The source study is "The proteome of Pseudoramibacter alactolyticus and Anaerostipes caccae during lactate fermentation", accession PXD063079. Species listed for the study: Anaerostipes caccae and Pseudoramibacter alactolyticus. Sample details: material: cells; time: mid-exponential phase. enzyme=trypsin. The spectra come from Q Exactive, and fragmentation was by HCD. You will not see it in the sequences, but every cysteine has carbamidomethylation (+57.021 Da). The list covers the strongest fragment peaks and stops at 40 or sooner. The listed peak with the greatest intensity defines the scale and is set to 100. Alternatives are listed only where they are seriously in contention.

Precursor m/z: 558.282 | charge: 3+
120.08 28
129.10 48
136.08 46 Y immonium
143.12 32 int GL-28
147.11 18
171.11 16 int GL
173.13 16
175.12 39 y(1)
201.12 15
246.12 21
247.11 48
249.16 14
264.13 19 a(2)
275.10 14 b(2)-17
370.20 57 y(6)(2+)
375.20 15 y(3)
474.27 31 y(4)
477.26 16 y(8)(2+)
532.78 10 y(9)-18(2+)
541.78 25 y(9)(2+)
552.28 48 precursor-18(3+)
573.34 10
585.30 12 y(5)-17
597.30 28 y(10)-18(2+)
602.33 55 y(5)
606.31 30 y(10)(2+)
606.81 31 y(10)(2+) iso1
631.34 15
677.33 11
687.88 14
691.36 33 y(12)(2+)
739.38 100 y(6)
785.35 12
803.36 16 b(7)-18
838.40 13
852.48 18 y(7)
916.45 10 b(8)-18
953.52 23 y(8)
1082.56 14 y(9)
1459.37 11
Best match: QYGLEETIHQVAER
Estimated confidence: 0.99
Modifications: none
Chemical formula: C72H113N21O25
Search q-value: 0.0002
Protein's organism: Anaerostipes caccae
Measured neutral mass: 1671.824 Da
Order not fixed by the main ion series: Q1-Y2, G3-L4, A12-E13